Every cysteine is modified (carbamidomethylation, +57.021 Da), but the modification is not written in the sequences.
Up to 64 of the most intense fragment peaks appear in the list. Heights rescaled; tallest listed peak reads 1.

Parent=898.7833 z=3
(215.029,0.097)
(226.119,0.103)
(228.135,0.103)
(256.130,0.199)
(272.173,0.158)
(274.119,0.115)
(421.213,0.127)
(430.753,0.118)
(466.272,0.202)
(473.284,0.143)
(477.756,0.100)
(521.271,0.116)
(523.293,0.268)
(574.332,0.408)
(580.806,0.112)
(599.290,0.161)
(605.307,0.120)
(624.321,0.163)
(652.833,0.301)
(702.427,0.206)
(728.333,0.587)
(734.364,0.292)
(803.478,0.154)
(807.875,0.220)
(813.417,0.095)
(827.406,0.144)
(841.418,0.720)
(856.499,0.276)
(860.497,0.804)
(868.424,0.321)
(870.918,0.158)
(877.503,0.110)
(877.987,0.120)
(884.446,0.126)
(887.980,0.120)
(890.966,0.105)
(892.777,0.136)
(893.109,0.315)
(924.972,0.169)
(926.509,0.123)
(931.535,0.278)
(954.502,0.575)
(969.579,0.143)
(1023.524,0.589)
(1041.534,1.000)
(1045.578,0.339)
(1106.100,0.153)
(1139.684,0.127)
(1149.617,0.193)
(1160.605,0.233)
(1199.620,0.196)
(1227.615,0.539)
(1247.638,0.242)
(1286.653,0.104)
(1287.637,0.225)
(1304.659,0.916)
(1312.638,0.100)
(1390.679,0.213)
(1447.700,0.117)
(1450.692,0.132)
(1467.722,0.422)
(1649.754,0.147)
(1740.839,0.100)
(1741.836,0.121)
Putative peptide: [+43.0058]-GDRVQEILSWYGSDNAGTKTNLAR, 85%
Mods: carbamylation on the N-terminus
Chemical formula: C114H180N36O40
Monoisotopic mass: 2693.3158 Da
Precursor mass error: +4.6 ppm
Cleavages seen: 16 of 23
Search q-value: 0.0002
Order not fixed by the main ion series: G1-Q5, N21-R24
Fragment ions:
228.135,int VQ
274.119,int SW
421.213,b7 2+
430.753,y8 2+
466.272,y9 2+
473.284,y4
477.756,b8 2+
521.271,b9 2+
523.293,y10 2+
574.332,y5
580.806,y11 2+
599.290,b5
605.307,b10-H2O 2+
624.321,y12 2+
652.833,y13 2+
702.427,y6
728.333,b6
734.364,y14 2+
803.478,y7
827.406,y15 2+
841.418,b7
860.497,y8
870.918,y16 2+
892.777,prec-H2O 3+
893.109,prec-NH3 3+
926.509,a8
931.535,y9
954.502,b8
1023.524,b9-H2O
1041.534,b9
1045.578,y10
1160.605,y11
1199.620,a10
1227.615,b10
1247.638,y12
1286.653,y13-H2O
1287.637,y13-NH3
1304.659,y13
1390.679,b11
1447.700,b12
1450.692,y14-NH3
1467.722,y14
1649.754,b14
1740.839,y16
1741.836,y16 isotope

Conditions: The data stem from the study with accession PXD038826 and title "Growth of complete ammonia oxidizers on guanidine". In terms of species, the sample is from Candidatus Nitrospira inopinata. Proteins were subjected to digestion with trypsin. Spectra from Q Exactive HF, fragmentation method HCD.